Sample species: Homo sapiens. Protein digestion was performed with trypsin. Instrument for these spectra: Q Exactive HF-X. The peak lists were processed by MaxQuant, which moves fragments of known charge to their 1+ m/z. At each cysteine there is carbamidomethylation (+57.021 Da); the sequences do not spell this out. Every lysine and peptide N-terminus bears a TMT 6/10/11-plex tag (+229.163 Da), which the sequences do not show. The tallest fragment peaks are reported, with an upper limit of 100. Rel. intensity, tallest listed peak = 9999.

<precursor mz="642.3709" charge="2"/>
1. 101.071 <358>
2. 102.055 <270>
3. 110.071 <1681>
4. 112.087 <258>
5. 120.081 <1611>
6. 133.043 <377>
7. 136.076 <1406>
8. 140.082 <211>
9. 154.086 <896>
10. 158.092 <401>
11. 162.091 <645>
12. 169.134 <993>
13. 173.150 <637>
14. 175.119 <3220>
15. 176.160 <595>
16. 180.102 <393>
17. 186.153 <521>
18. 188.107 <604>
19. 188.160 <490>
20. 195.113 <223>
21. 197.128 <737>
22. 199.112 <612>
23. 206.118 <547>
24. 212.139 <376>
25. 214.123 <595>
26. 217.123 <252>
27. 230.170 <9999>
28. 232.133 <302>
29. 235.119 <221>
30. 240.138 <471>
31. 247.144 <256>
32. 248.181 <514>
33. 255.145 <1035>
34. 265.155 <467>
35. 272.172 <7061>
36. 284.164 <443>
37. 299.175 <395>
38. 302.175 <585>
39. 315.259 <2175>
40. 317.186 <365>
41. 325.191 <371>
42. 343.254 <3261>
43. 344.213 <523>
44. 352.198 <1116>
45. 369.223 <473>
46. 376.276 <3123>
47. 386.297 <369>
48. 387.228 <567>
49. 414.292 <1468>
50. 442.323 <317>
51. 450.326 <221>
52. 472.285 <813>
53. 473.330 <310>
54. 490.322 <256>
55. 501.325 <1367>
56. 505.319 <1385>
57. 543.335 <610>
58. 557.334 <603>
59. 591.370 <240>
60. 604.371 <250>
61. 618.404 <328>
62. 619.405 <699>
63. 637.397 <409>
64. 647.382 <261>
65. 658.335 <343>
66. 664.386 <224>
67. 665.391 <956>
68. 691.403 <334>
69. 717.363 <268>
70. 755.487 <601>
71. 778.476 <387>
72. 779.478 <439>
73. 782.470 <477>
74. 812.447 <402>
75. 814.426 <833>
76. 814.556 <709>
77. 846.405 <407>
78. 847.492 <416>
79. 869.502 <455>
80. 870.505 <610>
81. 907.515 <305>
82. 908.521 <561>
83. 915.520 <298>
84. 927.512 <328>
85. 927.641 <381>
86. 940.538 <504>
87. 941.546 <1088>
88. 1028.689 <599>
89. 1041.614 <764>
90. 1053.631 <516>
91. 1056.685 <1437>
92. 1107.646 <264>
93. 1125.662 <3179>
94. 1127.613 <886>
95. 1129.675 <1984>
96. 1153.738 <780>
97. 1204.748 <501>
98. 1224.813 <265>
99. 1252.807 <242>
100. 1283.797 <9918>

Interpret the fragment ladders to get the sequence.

In neutral form, the 2+ precursor at m/z 642.3709 has a mass of 1282.727 Da.

From a start of water plus a proton (19.018), the y ions read from the C-terminal end:
y1 175.119: +156.101 = R
y2 272.172: +97.053 = P
y3 369.223: +97.051 = P
y? 812.447: +443.224 = a gap, left open
What remains between the final y ion and the whole peptide (MH+)? 471.29 = tentatively E + L/I, after taking off the terminal +229.16, order unknown

b series, N-terminal residue first, counted from a proton (1.007):
b1 343.254: +342.247 = L/I with the terminal +229.16
b3 543.335: +200.081 = tentatively A + E, order unknown
b5 755.487: +212.152 = tentatively L/I + V, order unknown
b6 915.520: +160.033 = C(+57.02)
From the last b ion to the whole peptide (MH+, less water): 350.20 = a gap, left open

From b 343.254, y 812.447 and the neutral mass: 129.04 = E
From b 543.335, y 812.447 and the neutral mass: 71.04 = A

These singly charged ions give only part of the sequence: LEA<gap 212.152>CPPR. L is written for L/I.

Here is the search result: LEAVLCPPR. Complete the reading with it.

The gap of 212.152 is VL, calculated 212.152.
Its calculated mass is 1282.727 Da, and the precursor gives 1282.727.

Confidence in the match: 0.99
Annotation: 102.055 -> E immonium, 112.087 -> R-17 immonium, 133.043 -> C(cam) immonium, 158.092 -> y1-17, 175.119 -> y1, 230.170 -> cleaved tag, 255.145 -> y2-17, 272.172 -> y2, 315.259 -> a1, 343.254 -> b1, 352.198 -> y3-17, 369.223 -> y3, 543.335 -> b3, 755.487 -> b5, 812.447 -> y7, 915.520 -> b6